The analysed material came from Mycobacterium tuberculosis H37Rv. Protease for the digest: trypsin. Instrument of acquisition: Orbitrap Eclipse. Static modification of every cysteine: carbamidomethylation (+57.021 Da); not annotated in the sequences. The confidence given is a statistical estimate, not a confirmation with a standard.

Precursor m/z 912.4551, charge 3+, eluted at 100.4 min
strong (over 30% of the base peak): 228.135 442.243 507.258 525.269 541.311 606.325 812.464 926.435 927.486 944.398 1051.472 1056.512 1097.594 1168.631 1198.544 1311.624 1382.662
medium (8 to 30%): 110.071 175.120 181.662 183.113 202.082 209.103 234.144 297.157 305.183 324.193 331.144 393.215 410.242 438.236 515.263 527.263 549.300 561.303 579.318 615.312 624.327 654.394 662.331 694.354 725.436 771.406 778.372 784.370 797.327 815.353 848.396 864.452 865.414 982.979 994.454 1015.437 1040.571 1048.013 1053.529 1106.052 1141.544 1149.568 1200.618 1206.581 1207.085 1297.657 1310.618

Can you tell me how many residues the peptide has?
Length: 25 residues.

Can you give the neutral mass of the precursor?
With 1.00728 as the proton mass, (m/z − 1.00728) × 3 = 2734.343 Da.

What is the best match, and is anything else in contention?
(pyro)-QVLNSVFLHECQEAGLDSAIVHASK
How sure: high, 99%

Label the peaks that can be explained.
y2	234.14
y3	305.18
y4	442.24
y5	541.31
y6	654.39
y7	725.44
y8	812.46
y9	927.49
y10	1040.57
y11	1097.59
y11^2	549.30
y12	1168.63
y13	1297.66
y17^2	926.44
y18^2	982.98
y19^2	1056.51
y20^2	1106.05
y21^2	1149.57
y22^2	1206.58
b3	324.19
b4	438.24
b5	525.27
b6	624.33
b7	771.41
b11	1310.62
b13^2	784.37
b15^2	848.40
y19-NH3^2	1048.01
b5-H2O	507.26
b6-H2O	606.33
b22-H2O^2	1207.09
a2	183.11
a4	410.24
int(NS)	202.08
int(HA)	209.10
int(LN)	228.14
int(FLHE)	527.26
Imm-H	110.07
Probable second peptide in the scan: AMGAIALFGESYPDEVR/2 at m/z 913.44, with y1 175.12, b4 331.14, b6 515.26, y5 615.31, y6 778.37, y8 994.45, y9 1051.47, y10 1198.54, y11 1311.62, y12 1382.66